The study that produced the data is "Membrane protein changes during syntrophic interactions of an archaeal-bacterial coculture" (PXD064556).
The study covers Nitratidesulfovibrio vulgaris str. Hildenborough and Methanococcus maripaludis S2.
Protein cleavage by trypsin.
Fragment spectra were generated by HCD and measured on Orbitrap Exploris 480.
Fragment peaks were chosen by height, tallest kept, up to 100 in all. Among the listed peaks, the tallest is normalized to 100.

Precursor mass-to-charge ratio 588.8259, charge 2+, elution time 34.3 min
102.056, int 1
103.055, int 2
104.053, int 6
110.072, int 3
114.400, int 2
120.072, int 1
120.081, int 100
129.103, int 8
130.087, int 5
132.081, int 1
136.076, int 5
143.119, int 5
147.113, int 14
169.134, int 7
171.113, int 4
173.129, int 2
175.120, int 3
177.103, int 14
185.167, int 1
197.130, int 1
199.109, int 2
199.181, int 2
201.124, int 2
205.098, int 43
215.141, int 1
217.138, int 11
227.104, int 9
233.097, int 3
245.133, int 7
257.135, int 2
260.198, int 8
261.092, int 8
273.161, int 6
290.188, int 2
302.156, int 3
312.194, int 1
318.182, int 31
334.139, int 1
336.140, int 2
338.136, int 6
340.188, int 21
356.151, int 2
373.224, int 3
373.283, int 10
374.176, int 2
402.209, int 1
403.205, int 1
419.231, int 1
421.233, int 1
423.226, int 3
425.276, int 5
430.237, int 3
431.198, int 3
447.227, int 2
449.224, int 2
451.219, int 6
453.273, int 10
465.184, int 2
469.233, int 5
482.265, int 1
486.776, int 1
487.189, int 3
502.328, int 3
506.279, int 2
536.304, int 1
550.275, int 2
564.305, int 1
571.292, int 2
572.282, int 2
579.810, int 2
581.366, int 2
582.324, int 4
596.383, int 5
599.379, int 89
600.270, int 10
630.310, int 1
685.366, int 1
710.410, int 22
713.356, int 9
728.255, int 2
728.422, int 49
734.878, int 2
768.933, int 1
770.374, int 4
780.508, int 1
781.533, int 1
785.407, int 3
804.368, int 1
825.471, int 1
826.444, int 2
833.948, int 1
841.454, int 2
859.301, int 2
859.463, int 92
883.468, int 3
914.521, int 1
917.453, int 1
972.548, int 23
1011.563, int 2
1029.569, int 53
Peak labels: 147.113 y1 +K | 260.198 y2 +I | 373.283 y3 +L | 502.328 y4 +E | 599.379 y5 +P | 728.422 y6 +E | 859.463 y7 +M | 430.237 y7++ | 972.548 y8 +L | 486.776 y8++ | 1029.569 y9 +G | 205.098 b2 +FG | 318.182 b3 +L | 449.224 b4 +M | 804.368 b7 +EPE | 917.453 b8 +L | 129.103 y1-H2O | 130.087 y1-NH3 | 581.366 y5-H2O | 710.410 y6-H2O | 841.454 y7-H2O | 421.233 y7-H2O++ | 1011.563 y9-H2O | 506.279 y9-H2O++ | 177.103 a2 | 290.188 a3 | 143.119 int(GL-CO) | 171.113 int(GL) | 199.109 int(EP-CO) | 217.138 int(LM-CO) | 227.104 int(EP) | 233.097 int(ME-CO) | 245.133 int(LM) | 261.092 int(ME) | 302.156 int(GLM) | 340.188 int(PEL) | 374.176 int(LME) | 431.198 int(GLME) | 453.273 int(PELI) | 469.233 int(EPEL) | 487.189 int(MEPE) | 102.056 E immonium | 104.053 M immonium | 120.081 F immonium
Peptide call: FGLMEPELIK
Probability: 0.99
Other contenders: none in contention
Precursor error: +9.5 ppm
Intensity explained: 82%
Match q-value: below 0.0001
Organism: Methanococcus maripaludis
Precursor neutral mass: 1175.637 Da
Order taken from the database: none